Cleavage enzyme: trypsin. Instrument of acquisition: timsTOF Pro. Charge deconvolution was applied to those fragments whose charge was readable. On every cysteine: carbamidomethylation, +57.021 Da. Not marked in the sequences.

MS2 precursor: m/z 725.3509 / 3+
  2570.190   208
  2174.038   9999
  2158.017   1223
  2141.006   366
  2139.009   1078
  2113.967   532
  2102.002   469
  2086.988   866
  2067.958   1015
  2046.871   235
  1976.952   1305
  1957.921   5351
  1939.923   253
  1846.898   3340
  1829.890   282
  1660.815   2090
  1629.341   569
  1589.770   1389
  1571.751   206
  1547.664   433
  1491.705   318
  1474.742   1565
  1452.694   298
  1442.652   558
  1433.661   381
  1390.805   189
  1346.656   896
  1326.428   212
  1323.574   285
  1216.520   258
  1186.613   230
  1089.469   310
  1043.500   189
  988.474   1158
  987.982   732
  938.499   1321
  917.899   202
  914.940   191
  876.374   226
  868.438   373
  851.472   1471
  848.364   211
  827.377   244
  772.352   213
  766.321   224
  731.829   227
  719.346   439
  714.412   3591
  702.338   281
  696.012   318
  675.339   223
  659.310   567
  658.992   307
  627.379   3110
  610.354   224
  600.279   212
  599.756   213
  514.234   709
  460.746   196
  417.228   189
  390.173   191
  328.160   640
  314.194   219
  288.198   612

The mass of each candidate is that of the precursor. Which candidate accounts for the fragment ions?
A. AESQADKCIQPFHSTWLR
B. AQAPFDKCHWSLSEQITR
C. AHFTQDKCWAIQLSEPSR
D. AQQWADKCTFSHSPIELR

D, sequence AQQWADKCTFSHSPIELR. Matched b and y ions: 1 for A, 1 for B, 4 for C and 18 for D.

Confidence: high
Peak identities: y_2 288.198, y_5++ 314.194, b_3 328.160, y_7-H2O++ 417.228, y_8-H2O++ 460.746, b_4 514.234, y_5-NH3 610.354, y_5 627.379, y_6 714.412, precursor-H2O+++ 719.346, y_7 851.472, y_15-H2O++ 914.940, y_8 938.499, y_16++ 987.982, y_17-NH3++ 1043.500, b_9 1089.469, y_10 1186.613, b_11 1323.574, y_11 1346.656, y_12 1474.742, b_13 1547.664, y_13-H2O 1571.751, y_13 1589.770, y_14 1660.815, y_15-NH3 1829.890, y_15 1846.898, y_16-NH3 1957.921, precursor 2174.038